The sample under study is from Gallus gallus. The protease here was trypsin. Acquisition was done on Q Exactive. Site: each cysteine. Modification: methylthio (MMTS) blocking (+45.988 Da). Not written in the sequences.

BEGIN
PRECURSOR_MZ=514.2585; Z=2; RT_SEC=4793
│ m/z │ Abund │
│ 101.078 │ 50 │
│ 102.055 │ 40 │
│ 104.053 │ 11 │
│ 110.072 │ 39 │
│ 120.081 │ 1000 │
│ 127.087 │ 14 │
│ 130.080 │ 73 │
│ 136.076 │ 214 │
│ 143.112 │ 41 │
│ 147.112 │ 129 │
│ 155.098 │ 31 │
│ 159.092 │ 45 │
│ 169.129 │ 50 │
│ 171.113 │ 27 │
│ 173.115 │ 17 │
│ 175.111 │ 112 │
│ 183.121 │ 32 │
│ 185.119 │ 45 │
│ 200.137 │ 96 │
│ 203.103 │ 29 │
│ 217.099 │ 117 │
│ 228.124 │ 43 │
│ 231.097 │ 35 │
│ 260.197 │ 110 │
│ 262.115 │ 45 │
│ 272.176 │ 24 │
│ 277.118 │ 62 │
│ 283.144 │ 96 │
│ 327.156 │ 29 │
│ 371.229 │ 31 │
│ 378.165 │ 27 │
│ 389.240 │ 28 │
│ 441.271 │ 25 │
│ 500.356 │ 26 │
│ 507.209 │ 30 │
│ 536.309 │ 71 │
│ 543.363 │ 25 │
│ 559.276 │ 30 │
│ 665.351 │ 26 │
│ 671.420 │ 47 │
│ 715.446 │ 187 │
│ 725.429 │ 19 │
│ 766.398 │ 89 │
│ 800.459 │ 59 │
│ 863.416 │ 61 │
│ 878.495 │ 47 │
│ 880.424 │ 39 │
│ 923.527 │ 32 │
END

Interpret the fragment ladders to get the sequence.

From precursor m/z 514.2585 and charge 2+, the neutral mass comes to 1026.502 Da.

From the C-terminus, the y series, with water plus one proton (19.018) as its origin:
y1 147.112: +128.094 = K
y2 260.197: +113.085 = L/I
y3 389.240: +129.043 = E
y4 536.309: +147.069 = F
y5 665.351: +129.042 = E
y6 766.398: +101.047 = T
Beyond the last y ion, up to the whole peptide (MH+): 261.11 = perhaps F + N (order unknown)

Together the steps give <261.11>TEFELK, with each open stretch written as its mass. L = Leu or Ile.

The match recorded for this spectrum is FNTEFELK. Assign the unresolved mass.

The gap of 261.11 is FN, calculated 261.111.
Whole peptide: calculated 1026.502 Da, measured 1026.502.

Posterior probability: 99%
Annotated peaks:
102.055: immonium E
120.081: immonium F
147.112: y1
203.103: int(TE-CO)
231.097: int(TE)
260.197: y2
262.115: b2
277.118: int(EF)
371.229: y3-H2O
378.165: int(TEF)
389.240: y3
507.209: int(TEFE)
536.309: y4
665.351: y5
766.398: y6
863.416: y7-NH3